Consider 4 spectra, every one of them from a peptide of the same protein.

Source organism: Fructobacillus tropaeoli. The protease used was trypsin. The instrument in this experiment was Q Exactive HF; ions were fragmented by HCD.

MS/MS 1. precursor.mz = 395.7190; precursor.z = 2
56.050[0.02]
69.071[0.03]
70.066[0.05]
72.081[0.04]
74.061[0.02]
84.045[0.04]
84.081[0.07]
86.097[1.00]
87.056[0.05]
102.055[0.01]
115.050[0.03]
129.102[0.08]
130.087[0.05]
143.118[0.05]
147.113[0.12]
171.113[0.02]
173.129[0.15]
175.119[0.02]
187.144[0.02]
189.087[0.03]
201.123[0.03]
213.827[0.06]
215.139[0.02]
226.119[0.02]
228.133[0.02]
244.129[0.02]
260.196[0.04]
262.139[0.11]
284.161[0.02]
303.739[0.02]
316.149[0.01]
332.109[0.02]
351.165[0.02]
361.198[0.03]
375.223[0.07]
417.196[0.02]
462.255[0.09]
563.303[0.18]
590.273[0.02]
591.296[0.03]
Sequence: GGITSLDK [0.99]
What each peak is: L/I immonium = 86.097 | y5+ = 563.303 | internal-SL-CO = 173.129 | y1+ = 147.113 | y2+ = 262.139 | y4+ = 462.255 | y1-H2O+ = 129.102 | K-NH3 immonium = 84.081 | y3+ = 375.223 | a2+ = 87.056 | internal-GI-CO = 143.118 | y1-NH3+ = 130.087 | internal-SL = 201.123 | b2+ = 115.050 | internal-TS = 189.087 | internal-TSLD = 417.196 | b3+ = 228.133 | y2-H2O+ = 244.129 | T immonium = 74.061 | internal-IT-CO = 187.144 | internal-IT = 215.139 | internal-GI = 171.113 | internal-SLD = 316.149

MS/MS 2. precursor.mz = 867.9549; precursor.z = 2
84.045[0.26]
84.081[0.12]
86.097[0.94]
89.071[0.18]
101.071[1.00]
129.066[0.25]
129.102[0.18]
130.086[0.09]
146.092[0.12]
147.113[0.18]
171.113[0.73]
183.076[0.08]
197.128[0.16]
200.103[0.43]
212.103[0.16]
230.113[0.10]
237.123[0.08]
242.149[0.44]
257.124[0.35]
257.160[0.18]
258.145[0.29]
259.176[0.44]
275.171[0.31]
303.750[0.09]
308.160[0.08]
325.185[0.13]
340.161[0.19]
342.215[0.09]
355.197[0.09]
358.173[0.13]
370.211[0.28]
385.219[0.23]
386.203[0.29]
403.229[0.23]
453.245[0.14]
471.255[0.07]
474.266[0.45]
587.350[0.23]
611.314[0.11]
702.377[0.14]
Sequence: IGAQTGTLQYDLAQQK [0.99]
What each peak is: Q immonium = 101.071 | L/I immonium = 86.097 | b2+ = 171.113 | y4+ = 474.266 | b3+ = 242.149 | internal-AQ = 200.103 | internal-QQ = 257.124 | y2+ = 275.171 | y3-NH3+ = 386.203 | y2-NH3+ = 258.145 | b4+ = 370.211 | Q-NH3 immonium = 84.045 | internal-GA = 129.066 | y5+ = 587.350 | y3+ = 403.229 | y3-H2O+ = 385.219 | y1+ = 147.113 | y2-H2O+ = 257.160 | y1-H2O+ = 129.102 | internal-QT-H2O = 212.103 | y6+ = 702.377 | b5-H2O+ = 453.245 | internal-GAQT = 358.173 | K-NH3 immonium = 84.081 | b7-H2O+ = 611.314 | internal-QT = 230.113 | y1-NH3+ = 130.086 | a4+ = 342.215 | b5+ = 471.255

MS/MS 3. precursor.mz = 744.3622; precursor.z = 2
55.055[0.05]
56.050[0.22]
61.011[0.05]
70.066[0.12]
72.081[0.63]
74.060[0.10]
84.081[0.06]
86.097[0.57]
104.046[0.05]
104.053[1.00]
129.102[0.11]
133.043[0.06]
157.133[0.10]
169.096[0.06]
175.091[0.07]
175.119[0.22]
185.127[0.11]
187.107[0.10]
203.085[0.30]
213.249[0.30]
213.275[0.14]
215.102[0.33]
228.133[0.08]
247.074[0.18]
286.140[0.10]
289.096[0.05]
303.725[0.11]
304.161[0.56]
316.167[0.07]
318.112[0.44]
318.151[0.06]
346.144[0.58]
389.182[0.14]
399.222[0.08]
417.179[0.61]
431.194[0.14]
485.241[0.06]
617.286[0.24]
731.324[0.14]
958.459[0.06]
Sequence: VDMAIGGINPTDER [0.99]
What each peak is: M immonium = 104.053 | V immonium = 72.081 | b4+ = 417.179 | b3+ = 346.144 | L/I immonium = 86.097 | y2+ = 304.161 | internal-DMA = 318.112 | b2+ = 215.102 | internal-MA = 203.085 | y5+ = 617.286 | y1+ = 175.119 | internal-DM = 247.074 | y6+ = 731.324 | internal-DMAI = 431.194 | a4+ = 389.182 | P immonium = 70.066 | internal-AI = 185.127 | internal-AI-CO = 157.133 | T immonium = 74.060 | a2+ = 187.107 | internal-IN = 228.133 | internal-MAI = 316.167 | internal-MA-CO = 175.091 | a3+ = 318.151 | y9+ = 958.459

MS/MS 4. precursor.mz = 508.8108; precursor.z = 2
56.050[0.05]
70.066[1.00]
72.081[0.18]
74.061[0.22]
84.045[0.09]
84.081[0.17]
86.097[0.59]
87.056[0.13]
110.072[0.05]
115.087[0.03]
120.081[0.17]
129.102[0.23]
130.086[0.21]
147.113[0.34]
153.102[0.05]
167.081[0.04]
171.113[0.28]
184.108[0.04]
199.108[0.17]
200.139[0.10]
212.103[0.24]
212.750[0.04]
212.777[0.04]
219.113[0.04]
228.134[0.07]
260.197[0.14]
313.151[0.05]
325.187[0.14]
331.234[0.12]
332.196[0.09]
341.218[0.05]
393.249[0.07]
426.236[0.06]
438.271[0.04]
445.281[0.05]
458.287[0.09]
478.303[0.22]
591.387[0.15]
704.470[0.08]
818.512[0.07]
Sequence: TPNLIFALK [0.99]
What each peak is: P immonium = 70.066 | L/I immonium = 86.097 | y1+ = 147.113 | a2+ = 171.113 | internal-PN = 212.103 | y1-H2O+ = 129.102 | y4+ = 478.303 | a1+ = 74.061 | y1-NH3+ = 130.086 | K-NH3 immonium = 84.081 | F immonium = 120.081 | b2+ = 199.108 | y5+ = 591.387 | internal-PNL = 325.187 | y2+ = 260.197 | N immonium = 87.056 | y3+ = 331.234 | internal-NL-CO = 200.139 | y8++ = 458.287 | internal-IFA = 332.196 | y6+ = 704.470 | internal-NL = 228.134 | y7+ = 818.512 | b4+ = 426.236 | internal-NLI = 341.218 | internal-LIFA = 445.281 | b3+ = 313.151 | internal-PNLI = 438.271 | internal-PN-CO = 184.108 | internal-FA = 219.113

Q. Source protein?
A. Periplasmic component/domain (HisJ) (FTRO_0080690, A0A3F3HB77).

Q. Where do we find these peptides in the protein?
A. VDMAIGGINPTDER (105-118), IGAQTGTLQYDLAQQK (156-171), TPNLIFALK (183-191), GGITSLDK (379-386).

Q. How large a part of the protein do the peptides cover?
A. The protein has 487 residues and they cover 47 of them (10%).